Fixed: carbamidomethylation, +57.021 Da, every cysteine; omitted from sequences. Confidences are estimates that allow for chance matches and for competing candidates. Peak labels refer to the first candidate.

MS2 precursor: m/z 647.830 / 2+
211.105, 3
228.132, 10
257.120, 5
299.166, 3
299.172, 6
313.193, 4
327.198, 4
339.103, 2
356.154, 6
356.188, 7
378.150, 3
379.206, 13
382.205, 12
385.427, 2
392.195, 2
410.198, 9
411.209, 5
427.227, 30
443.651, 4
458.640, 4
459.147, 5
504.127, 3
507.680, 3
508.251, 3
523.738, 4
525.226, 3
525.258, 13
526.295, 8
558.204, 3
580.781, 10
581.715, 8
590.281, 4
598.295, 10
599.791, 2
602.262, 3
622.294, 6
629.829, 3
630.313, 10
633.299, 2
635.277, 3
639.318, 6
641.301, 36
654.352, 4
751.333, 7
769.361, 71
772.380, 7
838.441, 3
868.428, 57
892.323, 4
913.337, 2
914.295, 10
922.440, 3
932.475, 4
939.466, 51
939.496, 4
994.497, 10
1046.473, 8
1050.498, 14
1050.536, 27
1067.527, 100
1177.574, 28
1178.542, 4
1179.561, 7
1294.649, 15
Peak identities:
211.11,b2-NH3
228.13,b2
299.17,internal QAV
356.19,b3
379.21,y3
410.20,b4-NH3
427.23,b4
525.26,y9-H2O 2+
526.30,b5
598.30,y10 2+
639.32,precursor-NH3 2+
641.30,y5
654.35,b6
751.33,y6-H2O
769.36,y6
868.43,y7
922.44,y8-NH3
939.47,y8
1046.47,b9-NH3
1050.50,y9-NH3
1067.53,y9
1177.57,y10-H2O
1178.54,y10-NH3
1294.65,precursor
Best hit: VQQAVQDFFGR
Confidence: 0.99
Not ruled out: none in contention
Theoretical neutral mass: 1293.6466 Da; Source protein: Chaperone protein DnaK (dnaK, P20442); Organism: Caulobacter vibrioides

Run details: This sample is of Caulobacter vibrioides NA1000 origin. Experimental condition: strain: NA1000; medium: PYE. enzyme=trypsin. The experiment used timsTOF Pro as its mass spectrometer.